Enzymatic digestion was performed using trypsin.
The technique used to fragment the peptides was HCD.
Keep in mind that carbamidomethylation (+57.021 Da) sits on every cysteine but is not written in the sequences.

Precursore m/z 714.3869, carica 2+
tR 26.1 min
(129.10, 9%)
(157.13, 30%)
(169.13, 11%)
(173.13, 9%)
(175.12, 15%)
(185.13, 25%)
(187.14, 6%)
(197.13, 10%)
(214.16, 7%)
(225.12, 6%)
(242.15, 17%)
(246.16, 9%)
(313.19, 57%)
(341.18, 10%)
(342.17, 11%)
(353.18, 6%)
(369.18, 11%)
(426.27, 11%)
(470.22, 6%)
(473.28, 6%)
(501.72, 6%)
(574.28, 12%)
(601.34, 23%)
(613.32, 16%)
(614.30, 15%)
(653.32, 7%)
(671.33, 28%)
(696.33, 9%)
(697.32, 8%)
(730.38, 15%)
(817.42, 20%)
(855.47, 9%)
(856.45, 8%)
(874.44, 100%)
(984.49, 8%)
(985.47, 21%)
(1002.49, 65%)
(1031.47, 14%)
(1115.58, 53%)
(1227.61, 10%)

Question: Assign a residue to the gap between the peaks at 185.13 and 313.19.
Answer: Gap 128.06: glutamine (Q), residue mass 128.06.

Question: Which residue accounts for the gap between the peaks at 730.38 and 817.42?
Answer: The gap amounts to 87.04; the matching residue is serine (S) at residue mass 87.03.

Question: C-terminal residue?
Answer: R, arginine.

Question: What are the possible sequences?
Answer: ALQLQGSEGANIAR
Confidence in the match: very high
Other candidates: nothing close

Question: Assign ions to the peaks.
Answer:
157.13 a2
175.12 y1
185.13 b2
214.16 int. LQ-28
242.15 int. LQ
246.16 y2
313.19 b3
426.27 b4
473.28 y4
601.34 y6
613.32 y12-18(2+)
730.38 y7
817.42 y8
874.44 y9
984.49 y10-18
985.47 y10-17
1002.49 y10
1115.58 y11

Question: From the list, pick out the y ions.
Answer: y1, y2, y4, y6, y7, y8, y9, y10 and y11.

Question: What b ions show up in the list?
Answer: b2, b3 and b4.

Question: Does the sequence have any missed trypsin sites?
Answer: No missed cleavages.

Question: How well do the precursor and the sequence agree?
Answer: Referenced to the computed m/z of 714.3837, the error is +4.5 ppm.